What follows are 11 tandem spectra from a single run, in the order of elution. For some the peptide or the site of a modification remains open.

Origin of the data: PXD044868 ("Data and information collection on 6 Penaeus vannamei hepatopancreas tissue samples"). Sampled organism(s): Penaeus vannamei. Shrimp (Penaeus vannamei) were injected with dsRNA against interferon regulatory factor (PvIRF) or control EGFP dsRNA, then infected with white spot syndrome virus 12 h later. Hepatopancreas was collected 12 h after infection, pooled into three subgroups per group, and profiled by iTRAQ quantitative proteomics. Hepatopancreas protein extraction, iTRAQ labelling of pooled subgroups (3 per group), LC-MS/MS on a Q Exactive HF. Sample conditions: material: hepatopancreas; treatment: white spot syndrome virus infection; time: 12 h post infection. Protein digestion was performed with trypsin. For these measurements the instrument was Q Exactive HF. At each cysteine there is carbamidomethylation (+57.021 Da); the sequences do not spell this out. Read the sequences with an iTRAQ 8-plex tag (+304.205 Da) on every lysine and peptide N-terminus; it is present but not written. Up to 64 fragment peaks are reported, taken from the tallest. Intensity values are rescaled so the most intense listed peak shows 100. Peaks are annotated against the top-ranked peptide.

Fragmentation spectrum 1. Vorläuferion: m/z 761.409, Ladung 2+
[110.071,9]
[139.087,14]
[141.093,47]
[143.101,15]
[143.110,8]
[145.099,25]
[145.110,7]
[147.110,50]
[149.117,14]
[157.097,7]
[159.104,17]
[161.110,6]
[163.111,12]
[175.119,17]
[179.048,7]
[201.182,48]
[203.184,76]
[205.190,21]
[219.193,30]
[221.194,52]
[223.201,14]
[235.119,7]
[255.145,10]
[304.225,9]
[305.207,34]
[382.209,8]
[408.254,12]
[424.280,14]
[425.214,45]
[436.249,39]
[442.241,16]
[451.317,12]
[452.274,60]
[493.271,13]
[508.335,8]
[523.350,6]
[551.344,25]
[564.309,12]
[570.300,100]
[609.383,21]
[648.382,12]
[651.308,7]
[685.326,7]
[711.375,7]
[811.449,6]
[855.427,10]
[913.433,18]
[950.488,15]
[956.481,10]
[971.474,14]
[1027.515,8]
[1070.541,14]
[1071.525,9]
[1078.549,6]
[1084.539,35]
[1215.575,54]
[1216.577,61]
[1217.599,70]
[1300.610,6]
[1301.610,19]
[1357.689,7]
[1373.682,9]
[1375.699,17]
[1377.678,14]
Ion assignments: y1 +K 451.317 | y2 +G 508.335 | y3 +T 609.383 | y5 +SD 811.449 | y6 +C 971.474 | y7 +V 1070.541 | b1 +F 452.274 | b2 +V 551.344 | b3 +C 711.375 | b5 +SD 913.433 | a1 424.280 | a2 523.350
Peptide call: FVCSDTGK
Probability: 99%
Monoisotopic mass: 1520.8118 Da
Explained intensity: 15%

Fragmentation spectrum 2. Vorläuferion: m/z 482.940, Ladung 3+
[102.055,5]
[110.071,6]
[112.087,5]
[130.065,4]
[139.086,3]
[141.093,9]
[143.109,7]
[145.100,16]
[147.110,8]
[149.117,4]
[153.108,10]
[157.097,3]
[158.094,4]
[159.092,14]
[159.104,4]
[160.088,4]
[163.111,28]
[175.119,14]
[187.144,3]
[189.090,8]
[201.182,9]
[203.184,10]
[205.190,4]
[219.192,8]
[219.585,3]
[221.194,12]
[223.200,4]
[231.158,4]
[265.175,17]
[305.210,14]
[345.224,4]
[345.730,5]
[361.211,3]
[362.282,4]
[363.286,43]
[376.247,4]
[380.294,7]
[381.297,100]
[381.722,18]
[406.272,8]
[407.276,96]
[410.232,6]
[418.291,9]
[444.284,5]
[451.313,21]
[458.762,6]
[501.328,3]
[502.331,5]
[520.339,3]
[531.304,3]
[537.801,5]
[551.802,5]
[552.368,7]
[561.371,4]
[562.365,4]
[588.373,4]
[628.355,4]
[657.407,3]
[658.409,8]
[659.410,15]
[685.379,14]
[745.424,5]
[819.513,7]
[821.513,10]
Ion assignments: y1 +R 175.119 | y3 +LG 345.224 | y4 +W 531.304 | y5 +P 628.355 | y6 +G 685.379 | b1(2+) +R 231.158 | b4(2+) +VSD 381.722 | b5(2+) +G 410.232 | b6(2+) +P 458.762 | b7(2+) +W 551.802 | y1-NH3 158.094 | Imm-R-NH3 112.087 | Imm-W 159.092 | whole tag 305.210
Peptide call: RVSDGPWLGR
Probability: 90%
Monoisotopic mass: 1445.8046 Da
Explained intensity: 16%

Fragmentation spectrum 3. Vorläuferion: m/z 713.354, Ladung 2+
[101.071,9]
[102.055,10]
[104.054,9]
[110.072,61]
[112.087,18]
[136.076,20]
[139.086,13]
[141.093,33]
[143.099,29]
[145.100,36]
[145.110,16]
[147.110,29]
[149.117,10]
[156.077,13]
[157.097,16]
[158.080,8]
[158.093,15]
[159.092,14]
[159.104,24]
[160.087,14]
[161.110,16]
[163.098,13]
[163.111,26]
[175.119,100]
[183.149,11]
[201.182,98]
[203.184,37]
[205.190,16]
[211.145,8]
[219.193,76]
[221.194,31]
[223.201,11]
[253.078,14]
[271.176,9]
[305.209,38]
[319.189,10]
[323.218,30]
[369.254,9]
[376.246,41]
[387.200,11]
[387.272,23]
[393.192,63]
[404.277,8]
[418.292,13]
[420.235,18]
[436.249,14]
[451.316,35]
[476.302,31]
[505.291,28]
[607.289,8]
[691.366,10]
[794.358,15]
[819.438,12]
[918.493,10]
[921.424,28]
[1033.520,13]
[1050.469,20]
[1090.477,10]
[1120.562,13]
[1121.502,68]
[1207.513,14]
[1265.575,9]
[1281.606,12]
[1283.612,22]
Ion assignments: y1 +R 175.119 | y3 +SM 393.192 | y5 +VD 607.289 | y7 +WQ 921.424 | y8 +E 1050.469 | b1 +A 376.246 | b2 +E 505.291 | b3 +W 691.366 | b4 +Q 819.438 | b5 +V 918.493 | b6 +D 1033.520 | b7 +S 1120.562 | y1-NH3 158.093 | Imm-Q 101.071 | Imm-E 102.055 | Imm-M 104.054 | Imm-R-NH3 112.087 | Imm-W 159.092
Peptide call: AEWQVDSMR
Probability: 99%
Monoisotopic mass: 1424.7025 Da
Explained intensity: 28%

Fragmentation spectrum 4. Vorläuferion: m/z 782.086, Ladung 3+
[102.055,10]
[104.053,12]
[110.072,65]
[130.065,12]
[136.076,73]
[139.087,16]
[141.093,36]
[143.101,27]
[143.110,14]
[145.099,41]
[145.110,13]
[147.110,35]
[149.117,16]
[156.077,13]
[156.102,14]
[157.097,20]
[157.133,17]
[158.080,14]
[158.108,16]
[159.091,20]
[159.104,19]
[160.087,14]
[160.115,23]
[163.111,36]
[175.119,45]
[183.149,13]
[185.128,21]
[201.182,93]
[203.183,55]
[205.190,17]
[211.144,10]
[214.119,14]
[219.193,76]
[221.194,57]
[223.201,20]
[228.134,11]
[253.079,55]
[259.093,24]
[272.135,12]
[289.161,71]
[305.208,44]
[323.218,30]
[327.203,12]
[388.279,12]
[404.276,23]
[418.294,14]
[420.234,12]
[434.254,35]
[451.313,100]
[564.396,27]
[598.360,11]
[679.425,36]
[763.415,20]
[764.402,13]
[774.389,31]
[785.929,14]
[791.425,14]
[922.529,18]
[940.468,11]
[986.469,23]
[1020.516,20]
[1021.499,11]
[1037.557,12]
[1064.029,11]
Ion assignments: y1 +R 175.119 | y2 +N 289.161 | y6 774.389 | y8 +PD 986.469 | y10(2+) +KY 791.425 | b1 +E 434.254 | b4 +ITD 763.415 | b5(2+) +K 598.360 | b8(2+) +YPD 785.929 | y2-NH3 272.135 | Imm-E 102.055 | Imm-Y 136.076 | Imm-W 159.091
Peptide call: EITDKYPDWLADNR
Probability: 99%
Monoisotopic mass: 2343.2320 Da
Explained intensity: 22%

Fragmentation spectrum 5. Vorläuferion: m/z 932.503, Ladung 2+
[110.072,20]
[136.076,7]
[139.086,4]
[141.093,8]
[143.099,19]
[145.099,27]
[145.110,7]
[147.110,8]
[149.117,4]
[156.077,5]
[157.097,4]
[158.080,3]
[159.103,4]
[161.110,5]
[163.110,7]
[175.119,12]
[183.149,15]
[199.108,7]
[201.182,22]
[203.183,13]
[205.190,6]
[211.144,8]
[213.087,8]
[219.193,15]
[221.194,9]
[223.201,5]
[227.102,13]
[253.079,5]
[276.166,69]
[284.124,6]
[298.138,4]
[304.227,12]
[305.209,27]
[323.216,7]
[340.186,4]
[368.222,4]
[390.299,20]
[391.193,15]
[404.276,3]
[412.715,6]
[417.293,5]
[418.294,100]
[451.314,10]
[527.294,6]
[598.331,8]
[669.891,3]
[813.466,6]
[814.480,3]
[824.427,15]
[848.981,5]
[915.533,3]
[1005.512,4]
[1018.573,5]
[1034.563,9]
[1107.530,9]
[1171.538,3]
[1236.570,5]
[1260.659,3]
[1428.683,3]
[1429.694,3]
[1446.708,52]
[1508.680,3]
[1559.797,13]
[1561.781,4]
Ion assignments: y1 +R 175.119 | y2 +T 276.166 | y3 +D 391.193 | y11 1107.530 | y12 +E 1236.570 | y14 +PL 1446.708 | b1 +L 418.294 | y14-H2O 1428.683 | y14-NH3 1429.694 | a1 390.299 | internal-PLE 340.186
Peptide call: LPLEGSTSGVLDDTR
Probability: 90%
Monoisotopic mass: 1862.9892 Da
Explained intensity: 40%

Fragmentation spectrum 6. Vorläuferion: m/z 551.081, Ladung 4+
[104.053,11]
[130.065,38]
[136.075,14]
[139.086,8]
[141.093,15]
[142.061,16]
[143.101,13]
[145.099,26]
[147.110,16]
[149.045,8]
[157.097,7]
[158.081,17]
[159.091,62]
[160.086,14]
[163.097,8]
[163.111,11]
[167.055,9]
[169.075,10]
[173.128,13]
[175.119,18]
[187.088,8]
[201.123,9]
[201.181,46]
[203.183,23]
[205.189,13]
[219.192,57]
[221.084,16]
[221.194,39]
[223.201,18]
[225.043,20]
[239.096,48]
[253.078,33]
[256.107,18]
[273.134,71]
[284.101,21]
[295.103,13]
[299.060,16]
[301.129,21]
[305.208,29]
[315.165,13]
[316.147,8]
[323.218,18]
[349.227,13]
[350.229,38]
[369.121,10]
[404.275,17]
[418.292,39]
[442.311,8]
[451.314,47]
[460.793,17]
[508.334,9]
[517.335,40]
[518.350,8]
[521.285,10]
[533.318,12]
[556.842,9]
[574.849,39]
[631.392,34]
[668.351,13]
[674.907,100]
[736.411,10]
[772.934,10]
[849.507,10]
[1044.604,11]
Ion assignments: y1 +K 451.314 | y2(2+) +K 442.311 | y4(2+) +ND 556.842 | b1 +L 418.292 | Imm-W 159.091
Peptide call: LLSGLDWNDKK
Probability: 90%
Monoisotopic mass: 2200.2984 Da
Explained intensity: 12%

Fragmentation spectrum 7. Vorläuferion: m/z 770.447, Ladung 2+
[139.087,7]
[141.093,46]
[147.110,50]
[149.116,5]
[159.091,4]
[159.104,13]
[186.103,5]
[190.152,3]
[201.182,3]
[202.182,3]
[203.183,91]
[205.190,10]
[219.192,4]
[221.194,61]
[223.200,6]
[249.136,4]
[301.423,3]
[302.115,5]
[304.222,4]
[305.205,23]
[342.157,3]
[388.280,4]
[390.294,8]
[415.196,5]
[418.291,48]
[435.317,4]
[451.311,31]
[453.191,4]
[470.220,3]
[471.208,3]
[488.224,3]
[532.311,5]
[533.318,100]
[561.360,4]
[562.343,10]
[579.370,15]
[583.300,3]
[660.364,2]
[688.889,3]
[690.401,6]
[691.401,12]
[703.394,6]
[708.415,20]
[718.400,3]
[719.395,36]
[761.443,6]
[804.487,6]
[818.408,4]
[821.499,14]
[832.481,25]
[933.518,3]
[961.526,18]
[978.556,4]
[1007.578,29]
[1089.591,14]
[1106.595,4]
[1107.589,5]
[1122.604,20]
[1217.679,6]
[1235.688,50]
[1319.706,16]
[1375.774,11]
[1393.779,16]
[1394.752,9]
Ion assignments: y1 +K 451.311 | y2 +Q 579.370 | y3 +E 708.415 | y4 +L 821.499 | y6 +WD 1122.604 | b1 +I 418.291 | b3 +WD 719.395 | b4 +L 832.481 | b5 +E 961.526 | b6 +Q 1089.591 | y2-H2O 561.360 | y2-NH3 562.343 | y3-H2O 690.401 | y4-NH3 804.487 | a1 390.294 | a3 691.401 | parent-H2O(2+) 761.443 | internal-WDL 415.196 | Imm-W 159.091
Peptide call: IWDLEQK
Probability: 50%
Other contenders: IDWLEQK (confidence 45%)
Two adjacent residues could be the other way round.

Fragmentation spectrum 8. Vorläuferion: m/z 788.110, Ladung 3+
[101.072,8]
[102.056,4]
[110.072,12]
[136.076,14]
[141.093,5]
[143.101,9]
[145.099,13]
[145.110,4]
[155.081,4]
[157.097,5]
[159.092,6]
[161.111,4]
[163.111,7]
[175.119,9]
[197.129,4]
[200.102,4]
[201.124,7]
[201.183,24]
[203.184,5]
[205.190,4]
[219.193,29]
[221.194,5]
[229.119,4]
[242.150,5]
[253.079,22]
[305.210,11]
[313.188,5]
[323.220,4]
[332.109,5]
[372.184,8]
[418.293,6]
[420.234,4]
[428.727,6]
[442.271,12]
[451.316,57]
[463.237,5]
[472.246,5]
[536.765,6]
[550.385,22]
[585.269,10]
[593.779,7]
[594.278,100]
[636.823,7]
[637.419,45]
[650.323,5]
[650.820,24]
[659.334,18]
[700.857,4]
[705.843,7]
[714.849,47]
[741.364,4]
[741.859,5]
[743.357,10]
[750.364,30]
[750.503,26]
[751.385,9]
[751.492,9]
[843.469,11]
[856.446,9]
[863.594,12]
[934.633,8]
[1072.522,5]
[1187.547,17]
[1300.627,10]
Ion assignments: y1 +K 451.316 | y2 +V 550.385 | y3 +S 637.419 | y4 +L 750.503 | y5 +L 863.594 | y6 +A 934.633 | b1 +H 442.271 | b4 +GED 743.357 | b4(2+) 372.184 | b5 +I 856.446 | b5(2+) 428.727 | b6(2+) +S 472.246 | b7 +E 1072.522 | b7(2+) 536.765 | b8 +D 1187.547 | b8(2+) 594.278 | b9 +L 1300.627 | b9(2+) 650.820 | b10(2+) +Q 714.849 | b11(2+) +A 750.364 | b6-H2O(2+) 463.237 | b8-H2O(2+) 585.269 | b10-H2O(2+) 705.843 | b11-H2O(2+) 741.364 | b11-NH3(2+) 741.859 | internal-QA 200.102 | internal-IS 201.124 | internal-DI 229.119 | internal-LQ 242.150 | internal-LQA 313.188 | internal-SED 332.109 | Imm-Q 101.072 | Imm-E 102.056 | Imm-H 110.072
Peptide call: HGEDISEDLQALLSVK
Probability: 99%
Monoisotopic mass: 2361.3001 Da
Explained intensity: 67%

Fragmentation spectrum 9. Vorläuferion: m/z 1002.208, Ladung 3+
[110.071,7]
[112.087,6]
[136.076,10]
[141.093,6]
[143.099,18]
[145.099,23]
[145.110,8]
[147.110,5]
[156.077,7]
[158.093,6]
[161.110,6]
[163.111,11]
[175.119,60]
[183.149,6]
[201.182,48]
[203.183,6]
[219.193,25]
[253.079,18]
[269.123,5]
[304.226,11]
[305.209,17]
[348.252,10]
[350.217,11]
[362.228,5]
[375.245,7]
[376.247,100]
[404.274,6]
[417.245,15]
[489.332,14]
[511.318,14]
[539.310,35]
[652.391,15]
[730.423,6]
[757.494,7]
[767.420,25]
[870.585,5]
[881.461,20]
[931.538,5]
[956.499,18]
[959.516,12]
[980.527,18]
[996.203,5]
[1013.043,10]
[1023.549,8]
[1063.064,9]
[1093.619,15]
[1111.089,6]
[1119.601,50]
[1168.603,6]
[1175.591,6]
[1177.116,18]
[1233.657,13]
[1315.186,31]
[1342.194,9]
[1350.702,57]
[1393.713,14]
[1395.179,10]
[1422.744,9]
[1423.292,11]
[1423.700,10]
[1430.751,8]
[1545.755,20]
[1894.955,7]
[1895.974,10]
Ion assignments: y1 +R 175.119 | y3 +IE 417.245 | y8 959.516 | y10 +SE 1175.591 | y13 +PCI 1545.755 | y16(2+) +PIR 956.499 | y17(2+) +L 1013.043 | y19(2+) +NV 1119.601 | y20(2+) +D 1177.116 | y21(2+) +I 1233.657 | y22(2+) +Y 1315.186 | b1 +A 376.247 | b2 +Y 539.310 | b3 +I 652.391 | b4 +D 767.420 | b5 +N 881.461 | b6 +V 980.527 | b7 +L 1093.619 | b10(2+) +PIR 730.423 | b15(2+) 1023.549 | y1-NH3 158.093 | y16-NH3 1894.955 | y19-NH3(2+) 1111.089 | y20-NH3(2+) 1168.603 | a1 348.252 | a2 511.318 | parent-H2O(3+) 996.203 | Imm-R-NH3 112.087 | Imm-Y 136.076 | y16-NH3 iso1 1895.974
Peptide call: AYIDNVLPIRPCISEVLSNEIER
Probability: 99%
Monoisotopic mass: 3003.6006 Da
Explained intensity: 57%

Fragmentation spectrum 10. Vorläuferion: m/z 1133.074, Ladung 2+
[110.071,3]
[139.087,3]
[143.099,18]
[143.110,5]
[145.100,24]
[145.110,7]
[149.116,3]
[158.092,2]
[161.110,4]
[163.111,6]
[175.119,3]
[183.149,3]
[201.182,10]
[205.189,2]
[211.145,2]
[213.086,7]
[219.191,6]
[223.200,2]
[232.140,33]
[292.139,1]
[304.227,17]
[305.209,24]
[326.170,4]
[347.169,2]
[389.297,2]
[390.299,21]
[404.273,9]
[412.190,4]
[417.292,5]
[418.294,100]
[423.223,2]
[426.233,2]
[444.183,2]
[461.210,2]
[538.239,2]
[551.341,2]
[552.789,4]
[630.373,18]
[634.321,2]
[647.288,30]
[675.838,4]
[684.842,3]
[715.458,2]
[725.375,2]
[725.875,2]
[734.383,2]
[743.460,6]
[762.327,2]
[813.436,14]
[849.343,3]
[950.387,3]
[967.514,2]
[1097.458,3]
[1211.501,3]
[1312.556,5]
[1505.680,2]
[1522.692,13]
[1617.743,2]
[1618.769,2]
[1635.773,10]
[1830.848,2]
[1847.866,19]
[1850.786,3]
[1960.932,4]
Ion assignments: y1 +R 175.119 | y2 +G 232.140 | y3 +D 347.169 | y4 +N 461.210 | y5 +W 647.288 | y6 +D 762.327 | y7 +S 849.343 | y8 +T 950.387 | y9 +F 1097.458 | y10 +N 1211.501 | y11 +T 1312.556 | y13 +PI 1522.692 | y14 +L 1635.773 | y16 +PD 1847.866 | b1 +L 418.294 | b3 +PD 630.373 | b4 +L 743.460 | y1-NH3 158.092 | y4-NH3 444.183 | y13-NH3 1505.680 | y14-H2O 1617.743 | y14-NH3 1618.769 | y16-NH3 1830.848 | a1 390.299 | internal-LP-CO 183.149 | internal-LP 211.145 | internal-PD 213.086 | internal-PDL 326.170 | internal-PDLP 423.223 | internal-PITN 426.233
Peptide call: LPDLPITNFTSDWNDGR
Probability: 99%
Monoisotopic mass: 2264.1380 Da
Explained intensity: 60%

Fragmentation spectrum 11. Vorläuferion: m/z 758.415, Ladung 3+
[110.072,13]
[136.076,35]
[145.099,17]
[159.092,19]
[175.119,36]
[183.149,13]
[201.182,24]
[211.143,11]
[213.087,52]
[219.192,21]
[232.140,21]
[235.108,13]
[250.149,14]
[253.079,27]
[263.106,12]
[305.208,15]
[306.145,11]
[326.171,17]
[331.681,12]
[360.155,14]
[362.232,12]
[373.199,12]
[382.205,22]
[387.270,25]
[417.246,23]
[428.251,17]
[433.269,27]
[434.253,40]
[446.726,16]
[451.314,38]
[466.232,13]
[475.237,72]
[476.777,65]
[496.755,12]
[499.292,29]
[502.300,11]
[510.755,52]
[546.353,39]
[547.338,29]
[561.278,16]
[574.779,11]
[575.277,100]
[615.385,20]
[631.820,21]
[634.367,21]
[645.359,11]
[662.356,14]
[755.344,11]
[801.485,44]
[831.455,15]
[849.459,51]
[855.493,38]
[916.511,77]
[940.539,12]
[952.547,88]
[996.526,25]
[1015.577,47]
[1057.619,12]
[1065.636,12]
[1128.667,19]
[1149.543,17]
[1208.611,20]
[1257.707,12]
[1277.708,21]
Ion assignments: y1 +R 175.119 | y3 +IE 417.246 | y5 +LD 645.359 | y7 +PL 855.493 | y7(2+) 428.251 | y8 +P 952.547 | y8(2+) 476.777 | y9 +L 1065.636 | y11 +PD 1277.708 | b1 +E 434.253 | b2 +I 547.338 | b3 +S 634.367 | b5 +SQ 849.459 | b6 +F 996.526 | b8 +PD 1208.611 | b5-H2O 831.455 | internal-PDL 326.171 | internal-FPD 360.155
Peptide call: EISSQFPDLPPLLDIER
Probability: 99%
Monoisotopic mass: 2272.2258 Da
Explained intensity: 32%